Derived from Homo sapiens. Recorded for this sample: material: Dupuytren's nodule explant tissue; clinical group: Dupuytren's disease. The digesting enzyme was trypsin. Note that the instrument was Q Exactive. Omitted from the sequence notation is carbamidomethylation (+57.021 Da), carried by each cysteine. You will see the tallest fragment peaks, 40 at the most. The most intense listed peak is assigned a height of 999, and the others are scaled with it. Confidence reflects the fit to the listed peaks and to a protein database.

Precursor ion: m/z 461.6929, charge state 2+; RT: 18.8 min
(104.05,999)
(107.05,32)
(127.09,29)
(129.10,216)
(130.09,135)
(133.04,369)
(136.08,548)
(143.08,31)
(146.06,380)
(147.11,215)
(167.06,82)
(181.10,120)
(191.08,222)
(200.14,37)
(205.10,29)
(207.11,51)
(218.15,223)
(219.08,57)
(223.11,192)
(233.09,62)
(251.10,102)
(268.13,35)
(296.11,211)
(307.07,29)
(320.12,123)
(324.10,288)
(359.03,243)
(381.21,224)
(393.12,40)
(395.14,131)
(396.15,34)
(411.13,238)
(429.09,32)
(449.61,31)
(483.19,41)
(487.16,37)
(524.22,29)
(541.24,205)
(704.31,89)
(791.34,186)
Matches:
1. MSYCYAK | very strong, 99%
Modified residues: only the fixed ones; Error: -1.3 ppm; Intensity explained: 79%; Protein: Fibrillin-1 (FBN1, P35555); Position in protein: 2058-2064; Neutral mass: 921.371 Da; Order taken from the database: none
Peak assignments:
y1	147.11
y2	218.15
y3	381.21
y4	541.24
y5	704.31
y6	791.34
b2	219.08
y1-H2O	129.10
y1-NH3	130.09
y2-H2O	200.14
y4-NH3	524.22
a2	191.08
int(SY-CO)	223.11
int(SY-H2O)	233.09
int(SY)	251.10
int(YC-CO)	296.11
int(YC)	324.10
int(SYC-H2O)	393.12
int(CYA)	395.14
int(SYC)	411.13
int(YCY)	487.16
imm(M)	104.05
imm(C(cam))	133.04
imm(Y)	136.08